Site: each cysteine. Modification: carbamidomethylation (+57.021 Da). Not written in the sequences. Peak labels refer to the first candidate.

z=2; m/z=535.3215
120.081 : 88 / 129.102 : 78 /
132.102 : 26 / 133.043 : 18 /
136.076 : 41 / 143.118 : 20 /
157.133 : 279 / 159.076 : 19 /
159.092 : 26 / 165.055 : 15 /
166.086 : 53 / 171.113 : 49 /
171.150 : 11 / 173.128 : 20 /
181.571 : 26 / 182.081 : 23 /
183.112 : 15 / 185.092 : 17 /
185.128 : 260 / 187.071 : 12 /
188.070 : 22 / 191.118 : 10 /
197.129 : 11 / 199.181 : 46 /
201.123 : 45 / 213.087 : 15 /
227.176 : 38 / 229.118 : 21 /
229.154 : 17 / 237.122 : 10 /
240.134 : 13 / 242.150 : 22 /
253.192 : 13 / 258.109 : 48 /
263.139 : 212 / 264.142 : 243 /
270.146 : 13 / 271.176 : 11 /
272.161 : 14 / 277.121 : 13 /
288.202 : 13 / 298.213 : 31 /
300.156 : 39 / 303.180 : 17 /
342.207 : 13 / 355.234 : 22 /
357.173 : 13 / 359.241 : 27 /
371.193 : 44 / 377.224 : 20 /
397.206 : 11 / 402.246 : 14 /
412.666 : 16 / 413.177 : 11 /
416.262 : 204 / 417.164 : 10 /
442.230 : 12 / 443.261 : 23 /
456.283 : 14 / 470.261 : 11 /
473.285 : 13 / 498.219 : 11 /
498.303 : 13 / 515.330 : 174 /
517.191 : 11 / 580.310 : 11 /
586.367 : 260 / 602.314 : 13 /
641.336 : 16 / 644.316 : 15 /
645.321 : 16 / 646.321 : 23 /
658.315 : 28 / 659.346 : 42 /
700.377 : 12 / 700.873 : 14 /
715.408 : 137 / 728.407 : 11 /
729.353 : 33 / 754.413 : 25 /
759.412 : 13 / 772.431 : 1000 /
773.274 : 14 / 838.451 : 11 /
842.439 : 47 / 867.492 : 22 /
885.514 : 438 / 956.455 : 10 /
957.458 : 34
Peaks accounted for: 132.10 y1 +L; 288.20 y2 +R; 359.24 y3 +A; 416.26 y4 +G; 515.33 y5 +V; 586.37 y6 +A; 715.41 y7 +E; 772.43 y8 +G; 885.51 y9 +I; 443.26 y9²⁺; 185.13 b2 +AL; 298.21 b3 +I; 355.23 b4 +G; 271.18 y2-NH3; 498.30 y5-NH3; 754.41 y8-H2O; 157.13 a2; 143.12 internal IG-CO; 159.08 internal GE-CO; 171.11 internal IG; 187.07 internal GE; 199.18 internal LI-CO; 227.18 internal LI; 258.11 internal GEA; 300.16 internal IGE; 371.19 internal IGEA
What it could be:
1. ALIGEAVGARL: 99%
Modifications: none
Precursor error: -0.7 ppm
Bond coverage: 9 of 10
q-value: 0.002
Species: Homo sapiens
Measured neutral mass: 1068.628 Da
Specificity: one end was not made by the enzyme
Order not fixed by the main ion series: A1-L2

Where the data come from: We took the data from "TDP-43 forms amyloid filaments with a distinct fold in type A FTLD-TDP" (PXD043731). The analysed material came from Homo sapiens. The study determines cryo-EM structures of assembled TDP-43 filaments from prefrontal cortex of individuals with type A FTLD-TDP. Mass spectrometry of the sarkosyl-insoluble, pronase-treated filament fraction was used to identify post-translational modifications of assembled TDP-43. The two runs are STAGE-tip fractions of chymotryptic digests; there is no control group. The peptides come from proteins digested with chymotrypsin. Mass spectrometer: Orbitrap Eclipse. Fragmentation method: HCD.